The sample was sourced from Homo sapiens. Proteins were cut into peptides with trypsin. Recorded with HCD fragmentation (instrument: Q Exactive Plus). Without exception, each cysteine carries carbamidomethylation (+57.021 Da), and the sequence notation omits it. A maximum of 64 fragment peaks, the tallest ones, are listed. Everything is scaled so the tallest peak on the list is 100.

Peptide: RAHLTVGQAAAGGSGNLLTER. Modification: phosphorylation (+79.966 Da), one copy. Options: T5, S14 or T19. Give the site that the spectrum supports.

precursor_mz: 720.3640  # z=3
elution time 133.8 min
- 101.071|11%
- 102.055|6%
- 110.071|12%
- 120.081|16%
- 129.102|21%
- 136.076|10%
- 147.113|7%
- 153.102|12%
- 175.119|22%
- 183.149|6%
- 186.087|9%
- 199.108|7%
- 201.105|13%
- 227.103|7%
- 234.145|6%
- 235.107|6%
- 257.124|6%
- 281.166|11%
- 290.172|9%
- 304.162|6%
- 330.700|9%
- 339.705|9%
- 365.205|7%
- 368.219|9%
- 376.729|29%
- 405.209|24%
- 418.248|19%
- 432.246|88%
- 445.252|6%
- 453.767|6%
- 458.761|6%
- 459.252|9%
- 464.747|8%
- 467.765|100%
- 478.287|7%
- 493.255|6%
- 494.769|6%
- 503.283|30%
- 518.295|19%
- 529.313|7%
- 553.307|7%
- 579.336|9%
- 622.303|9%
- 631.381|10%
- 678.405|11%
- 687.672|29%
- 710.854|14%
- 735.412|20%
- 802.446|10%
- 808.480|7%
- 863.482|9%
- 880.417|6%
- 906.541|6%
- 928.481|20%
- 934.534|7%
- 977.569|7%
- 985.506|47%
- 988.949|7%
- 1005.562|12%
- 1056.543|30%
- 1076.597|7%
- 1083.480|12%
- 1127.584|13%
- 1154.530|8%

The site is S14: RAHLTVGQAAAGGS[+79.9663]GNLLTER. Take y3+ at 405.209, y4+ at 518.295 and y5+ at 631.381: this evidence fits S14 and not T19. S14, not T5, is consistent with b8++ at 432.246, b9++ at 467.765 and b10++ at 503.283.

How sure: very high
Peak assignments:
ion	m/z
imm Q	101.07
imm E	102.06
imm H	110.07
y1+	175.12
int(GQ)	186.09
int(GQA)	257.12
b5-H2O++	281.17
b5++	290.17
y2+	304.16
b6-H2O++	330.70
b6++	339.71
b3+	365.21
b7++	368.22
y3+	405.21
b8++	432.25
b9-H2O++	458.76
b9-NH3++	459.25
y9-H3PO4++	464.75
b9++	467.77
b4+	478.29
y10-H3PO4++	493.26
b10-NH3++	494.77
b10++	503.28
y4+	518.30
b5+	579.34
y5+	631.38
b6+	678.41
y7+	802.45
b8+	863.48
b9+	934.53
a10+	977.57
y10-H3PO4+	985.51
b10+	1005.56
y11-H3PO4+	1056.54
b11+	1076.60
y10+	1083.48
y12-H3PO4+	1127.58
y11+	1154.53